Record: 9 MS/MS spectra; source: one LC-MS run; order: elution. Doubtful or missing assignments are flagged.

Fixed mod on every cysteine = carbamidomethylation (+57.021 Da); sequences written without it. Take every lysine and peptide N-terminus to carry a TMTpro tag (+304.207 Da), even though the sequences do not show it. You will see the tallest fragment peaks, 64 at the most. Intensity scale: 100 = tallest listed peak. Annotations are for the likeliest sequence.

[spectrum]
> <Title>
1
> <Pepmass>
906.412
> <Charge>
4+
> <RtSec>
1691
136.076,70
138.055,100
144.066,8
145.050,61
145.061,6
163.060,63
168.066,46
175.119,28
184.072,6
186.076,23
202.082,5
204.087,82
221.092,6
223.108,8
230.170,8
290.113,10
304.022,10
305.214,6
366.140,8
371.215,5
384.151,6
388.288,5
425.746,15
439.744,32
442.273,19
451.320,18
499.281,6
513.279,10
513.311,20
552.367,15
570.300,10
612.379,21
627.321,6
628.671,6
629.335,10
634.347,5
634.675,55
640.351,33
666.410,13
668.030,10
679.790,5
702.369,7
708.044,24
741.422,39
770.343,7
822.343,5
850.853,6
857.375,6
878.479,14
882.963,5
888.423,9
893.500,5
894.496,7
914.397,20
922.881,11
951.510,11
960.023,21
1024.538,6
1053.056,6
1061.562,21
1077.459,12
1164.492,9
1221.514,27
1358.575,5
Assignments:
451.320	y1
552.367	y2
666.410	y3
894.496	y5
442.273	b1
513.311	b2
612.379	b3
741.422	b4
371.215	b4^2
878.479	b5
439.744	b5^2
513.279	b6^2
570.300	b7^2
627.321	b8^2
1024.538	y6-NH3
138.055	HexNAc fragment oxonium
144.066	HexNAc fragment oxonium
168.066	HexNAc-2H2O oxonium
186.076	HexNAc-H2O oxonium
204.087	HexNAc oxonium
366.140	HexHexNAc oxonium
640.351	Y0^3
708.044	Y1^3
960.023	Y0^2
1061.562	Y1^2
305.214	tag ion
Sequence: HAVEHFNN[+1702.5813]NTK via the M+1 peak
Probability: 0.90
Modified residues: an N-glycan of composition HexNAc2Hex8 on N8; Formula: C136[13C]14H239N23[15N]4O74

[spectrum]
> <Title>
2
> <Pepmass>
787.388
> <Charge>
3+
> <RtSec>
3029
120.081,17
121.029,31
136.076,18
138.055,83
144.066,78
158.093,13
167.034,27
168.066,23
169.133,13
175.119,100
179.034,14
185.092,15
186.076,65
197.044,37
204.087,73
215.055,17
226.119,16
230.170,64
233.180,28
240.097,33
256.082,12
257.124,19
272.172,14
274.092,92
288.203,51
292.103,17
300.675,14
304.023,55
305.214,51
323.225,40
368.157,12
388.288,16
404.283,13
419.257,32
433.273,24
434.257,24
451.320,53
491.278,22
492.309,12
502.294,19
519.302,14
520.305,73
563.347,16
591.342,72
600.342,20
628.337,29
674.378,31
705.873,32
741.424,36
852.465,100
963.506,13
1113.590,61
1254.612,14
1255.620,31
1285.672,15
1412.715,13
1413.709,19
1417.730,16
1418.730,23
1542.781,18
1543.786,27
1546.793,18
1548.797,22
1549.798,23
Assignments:
175.119	y1
272.172	y2
741.424	y7
1113.590	y11
1285.672	y13
419.257	b1
520.305	b2
591.342	b3
963.506	b7
158.093	y1-NH3
502.294	b2-H2O
492.309	a2
563.347	a3
138.055	HexNAc fragment oxonium
144.066	HexNAc fragment oxonium
168.066	HexNAc-2H2O oxonium
186.076	HexNAc-H2O oxonium
204.087	HexNAc oxonium
274.092	NeuAc-H2O oxonium
292.103	NeuAc oxonium
852.465	Y0^2
185.092	internal-SP
305.214	tag ion
Sequence: NTAPTSSPSITAPR, carrying O-linked sugar of composition HexNAc1Hex1NeuAc1 (+656.228 Da) at an undetermined site
Probability: 0.90

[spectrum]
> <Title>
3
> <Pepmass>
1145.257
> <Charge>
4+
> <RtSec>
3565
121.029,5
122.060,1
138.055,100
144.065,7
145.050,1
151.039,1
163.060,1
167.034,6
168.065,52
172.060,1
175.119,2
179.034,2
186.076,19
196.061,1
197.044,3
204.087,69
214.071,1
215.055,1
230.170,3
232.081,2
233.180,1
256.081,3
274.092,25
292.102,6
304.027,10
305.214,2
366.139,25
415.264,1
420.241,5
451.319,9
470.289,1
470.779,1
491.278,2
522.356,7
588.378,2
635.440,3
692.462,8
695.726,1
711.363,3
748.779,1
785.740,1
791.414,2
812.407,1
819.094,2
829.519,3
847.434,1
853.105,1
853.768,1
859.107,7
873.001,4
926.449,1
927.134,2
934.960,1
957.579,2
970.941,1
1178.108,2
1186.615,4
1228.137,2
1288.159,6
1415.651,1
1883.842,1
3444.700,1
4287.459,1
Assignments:
451.319	y1
522.356	y2
635.440	y3
692.462	y4
829.519	y5
415.264	y5^2
957.579	y6
420.241	b1
491.278	b2
711.363	b4
812.407	b5
926.449	b6
1415.651	b11
470.779	y6-NH3^2
138.055	HexNAc fragment oxonium
144.065	HexNAc fragment oxonium
168.065	HexNAc-2H2O oxonium
186.076	HexNAc-H2O oxonium
204.087	HexNAc oxonium
274.092	NeuAc-H2O oxonium
292.102	NeuAc oxonium
366.139	HexHexNAc oxonium
791.414	Y0^3
859.107	Y1^3
1186.615	Y0^2
1288.159	Y1^2
305.214	tag ion
Sequence: DAGYTN[+2204.7724]ATTTDQHGLAK via the M+1 peak
Probability: 0.90
Modified residues: an N-glycan of composition HexNAc4Hex5NeuAc2 on N6; Formula: C173[13C]14H300N30[15N]4O96

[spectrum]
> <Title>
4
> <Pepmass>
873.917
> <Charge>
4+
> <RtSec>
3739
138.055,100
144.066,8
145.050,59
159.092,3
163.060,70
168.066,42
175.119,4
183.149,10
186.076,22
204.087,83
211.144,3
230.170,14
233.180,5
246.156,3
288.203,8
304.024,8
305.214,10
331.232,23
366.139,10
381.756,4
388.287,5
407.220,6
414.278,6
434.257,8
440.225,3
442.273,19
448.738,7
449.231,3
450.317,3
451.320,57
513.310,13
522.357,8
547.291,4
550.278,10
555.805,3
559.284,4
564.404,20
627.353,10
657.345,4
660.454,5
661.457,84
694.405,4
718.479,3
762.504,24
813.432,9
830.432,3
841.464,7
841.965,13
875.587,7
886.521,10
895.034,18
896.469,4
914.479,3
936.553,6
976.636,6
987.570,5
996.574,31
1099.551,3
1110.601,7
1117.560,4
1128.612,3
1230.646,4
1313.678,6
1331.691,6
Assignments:
451.320	y1
564.404	y2
661.457	y3
331.232	y3^2
762.504	y4
381.756	y4^2
875.587	y5
976.636	y6
442.273	b1
513.310	b2
627.353	b3
813.432	b4
407.220	b4^2
914.479	b5
1128.612	b7
896.469	b5-H2O
448.738	b5-H2O^2
449.231	b5-NH3^2
1110.601	b7-H2O
555.805	b7-H2O^2
414.278	a1
138.055	HexNAc fragment oxonium
144.066	HexNAc fragment oxonium
168.066	HexNAc-2H2O oxonium
186.076	HexNAc-H2O oxonium
204.087	HexNAc oxonium
366.139	HexHexNAc oxonium
895.034	Y0^2
996.574	Y1^2
183.149	internal-PL-CO
211.144	internal-PL
159.092	immonium W
305.214	tag ion
Sequence: HAN[+1702.5813]WTLTPLK via the M+1 peak
Probability: 0.90
Modified residues: an N-glycan of composition HexNAc2Hex8 on N3; Formula: C135[13C]14H241N19[15N]4O70

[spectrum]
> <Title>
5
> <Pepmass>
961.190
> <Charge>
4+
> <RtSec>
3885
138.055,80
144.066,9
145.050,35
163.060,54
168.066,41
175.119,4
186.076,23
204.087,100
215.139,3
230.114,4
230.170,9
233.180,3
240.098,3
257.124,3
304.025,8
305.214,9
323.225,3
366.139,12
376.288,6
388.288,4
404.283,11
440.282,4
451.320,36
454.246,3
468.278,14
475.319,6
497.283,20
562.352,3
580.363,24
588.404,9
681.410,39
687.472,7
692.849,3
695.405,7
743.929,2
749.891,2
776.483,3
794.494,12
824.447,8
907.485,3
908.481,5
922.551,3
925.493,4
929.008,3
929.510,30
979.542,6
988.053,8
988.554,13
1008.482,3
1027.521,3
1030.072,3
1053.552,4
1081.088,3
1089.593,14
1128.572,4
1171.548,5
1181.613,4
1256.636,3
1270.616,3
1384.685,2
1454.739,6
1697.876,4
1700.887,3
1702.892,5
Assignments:
451.320	y1
580.363	y2
681.410	y3
794.494	y4
922.551	y5
468.278	b1
695.405	b3
824.447	b4
925.493	b5
1053.552	b6
1181.613	b7
562.352	y2-H2O
776.483	y4-H2O
907.485	b5-H2O
440.282	a1
138.055	HexNAc fragment oxonium
144.066	HexNAc fragment oxonium
168.066	HexNAc-2H2O oxonium
186.076	HexNAc-H2O oxonium
204.087	HexNAc oxonium
366.139	HexHexNAc oxonium
988.053	Y0^2
1089.593	Y1^2
215.139	internal-LT
230.114	internal-TQ
257.124	internal-QQ
305.214	tag ion
908.481	b5-H2O+i
988.554	Y0^2+i
Sequence: YLN[+1864.6342]ETQQLTEK via the M+2 peak
Probability: 0.90
Modified residues: an N-glycan of composition HexNAc2Hex9 on N3; Formula: C145[13C]14H261N19[15N]4O83

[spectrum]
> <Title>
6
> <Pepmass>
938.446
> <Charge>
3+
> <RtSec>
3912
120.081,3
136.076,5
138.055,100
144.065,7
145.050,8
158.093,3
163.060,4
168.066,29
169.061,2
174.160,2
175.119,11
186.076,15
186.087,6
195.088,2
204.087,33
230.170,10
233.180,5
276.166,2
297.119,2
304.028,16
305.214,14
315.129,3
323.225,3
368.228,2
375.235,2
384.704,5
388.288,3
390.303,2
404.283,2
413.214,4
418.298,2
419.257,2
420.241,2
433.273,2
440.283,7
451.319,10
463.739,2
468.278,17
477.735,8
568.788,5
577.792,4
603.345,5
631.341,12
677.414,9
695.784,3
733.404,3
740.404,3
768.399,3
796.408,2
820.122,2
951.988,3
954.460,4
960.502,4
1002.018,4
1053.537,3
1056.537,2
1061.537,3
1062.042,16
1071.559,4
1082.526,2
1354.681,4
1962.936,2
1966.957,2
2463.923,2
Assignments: none
Sequence: unknown

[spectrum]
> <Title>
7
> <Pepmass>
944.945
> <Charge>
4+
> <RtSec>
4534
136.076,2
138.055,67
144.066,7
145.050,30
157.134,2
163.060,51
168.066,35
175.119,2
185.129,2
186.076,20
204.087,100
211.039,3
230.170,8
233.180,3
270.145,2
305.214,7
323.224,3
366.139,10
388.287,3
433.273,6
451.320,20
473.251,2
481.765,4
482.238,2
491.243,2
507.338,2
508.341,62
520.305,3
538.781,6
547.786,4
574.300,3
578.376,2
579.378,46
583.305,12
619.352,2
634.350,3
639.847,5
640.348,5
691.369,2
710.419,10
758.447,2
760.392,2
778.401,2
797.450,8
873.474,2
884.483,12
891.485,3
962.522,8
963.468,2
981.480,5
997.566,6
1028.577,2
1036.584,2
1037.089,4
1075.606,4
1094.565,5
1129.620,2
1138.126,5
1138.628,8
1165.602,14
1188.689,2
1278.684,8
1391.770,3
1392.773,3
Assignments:
451.320	y1
508.341	y2
579.378	y3
710.419	y4
797.450	y5
884.483	y6
997.566	y7
433.273	b1
520.305	b2
634.350	b3
691.369	b4
778.401	b5
891.485	b6
962.522	b7
1075.606	b8
1188.689	b9
760.392	b5-H2O
873.474	b6-H2O
138.055	HexNAc fragment oxonium
144.066	HexNAc fragment oxonium
168.066	HexNAc-2H2O oxonium
186.076	HexNAc-H2O oxonium
204.087	HexNAc oxonium
366.139	HexHexNAc oxonium
1036.584	Y0^2
1138.126	Y1^2
157.134	internal-IA-CO
185.129	internal-IA
305.214	tag ion
1037.089	Y0^2+i
1138.628	Y1^2+i
Sequence: QSN[+1702.5813]GSIAIISSMAGK via the M+2 peak
Probability: 0.90
Modified residues: an N-glycan of composition HexNAc2Hex8 on N3; Formula: C140[13C]14H262N22[15N]4O78S

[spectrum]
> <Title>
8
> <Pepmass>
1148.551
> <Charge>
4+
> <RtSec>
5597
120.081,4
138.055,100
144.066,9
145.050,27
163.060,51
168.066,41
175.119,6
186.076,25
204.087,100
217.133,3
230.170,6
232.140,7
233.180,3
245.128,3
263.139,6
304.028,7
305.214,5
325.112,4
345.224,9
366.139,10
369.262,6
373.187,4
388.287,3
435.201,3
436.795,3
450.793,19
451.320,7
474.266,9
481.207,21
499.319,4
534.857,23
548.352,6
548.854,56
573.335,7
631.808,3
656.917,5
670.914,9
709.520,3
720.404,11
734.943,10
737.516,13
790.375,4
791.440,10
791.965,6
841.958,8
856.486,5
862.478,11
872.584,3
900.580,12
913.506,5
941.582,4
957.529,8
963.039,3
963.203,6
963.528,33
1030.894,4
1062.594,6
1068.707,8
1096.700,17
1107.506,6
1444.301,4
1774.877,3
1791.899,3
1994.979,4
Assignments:
175.119	y1
232.140	y2
345.224	y3
474.266	y4
573.335	y5
720.404	y6
791.440	y7
862.478	y8
963.528	y9
1062.594	y10
1791.899	y16
737.516	b1
369.262	b1^2
900.580	b2
450.793	b2^2
499.319	b3^2
1096.700	b4
548.854	b4^2
670.914	b6^2
734.943	b7^2
791.965	b8^2
856.486	b9^2
913.506	b10^2
963.039	b11^2
1774.877	y16-NH3
709.520	a1
872.584	a2
1068.707	a4
138.055	HexNAc fragment oxonium
144.066	HexNAc fragment oxonium
168.066	HexNAc-2H2O oxonium
186.076	HexNAc-H2O oxonium
204.087	HexNAc oxonium
366.139	HexHexNAc oxonium
963.203	Y0^3
1030.894	Y1^3
1444.301	Y0^2
217.133	internal-PF-CO
245.128	internal-PF
373.187	internal-PFQ
120.081	immonium F
305.214	tag ion
Sequence: KYPVPFQNEN[+1702.5813]VTAAFVELGR via the M+1 peak
Probability: 0.90
Modified residues: an N-glycan of composition HexNAc2Hex8 on N10; Formula: C185[13C]14H315N31[15N]4O86

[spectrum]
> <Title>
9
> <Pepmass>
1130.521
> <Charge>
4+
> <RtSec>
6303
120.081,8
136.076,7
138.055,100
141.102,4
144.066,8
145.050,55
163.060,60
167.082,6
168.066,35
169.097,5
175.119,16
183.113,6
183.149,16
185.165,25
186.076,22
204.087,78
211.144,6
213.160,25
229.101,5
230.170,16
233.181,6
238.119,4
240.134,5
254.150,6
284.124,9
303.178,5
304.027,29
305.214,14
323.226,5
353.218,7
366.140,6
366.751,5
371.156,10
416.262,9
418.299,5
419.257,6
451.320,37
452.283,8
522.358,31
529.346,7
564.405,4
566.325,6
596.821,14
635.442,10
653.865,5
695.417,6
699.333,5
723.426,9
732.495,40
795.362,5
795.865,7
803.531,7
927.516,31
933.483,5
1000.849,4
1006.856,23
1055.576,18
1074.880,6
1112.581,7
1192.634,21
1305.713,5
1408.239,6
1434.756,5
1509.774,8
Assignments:
175.119	y1
303.178	y2
416.262	y3
529.346	y4
723.426	y6
927.516	y8
1055.576	y9
1192.634	y10
596.821	y10^2
1305.713	y11
1434.756	y12
452.283	b1
566.325	b2
138.055	HexNAc fragment oxonium
144.066	HexNAc fragment oxonium
168.066	HexNAc-2H2O oxonium
186.076	HexNAc-H2O oxonium
204.087	HexNAc oxonium
366.140	HexHexNAc oxonium
1006.856	Y1^3
1408.239	Y0^2
1509.774	Y1^2
120.081	immonium F
305.214	tag ion
Sequence: FN[+1702.5813]LTEITEEEIHQGFGHLLQR via the M+1 peak
Probability: 0.90
Modified residues: an N-glycan of composition HexNAc2Hex8 on N2; Formula: C184[13C]7H302N34[15N]2O88

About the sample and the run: The biological material was derived from Rattus norvegicus. Experimental condition: strain: Wistar (RjHan:WI), male; material: liver; fraction: 2. Protease used: trypsin. Spectra from Q Exactive HF, fragmentation method HCD.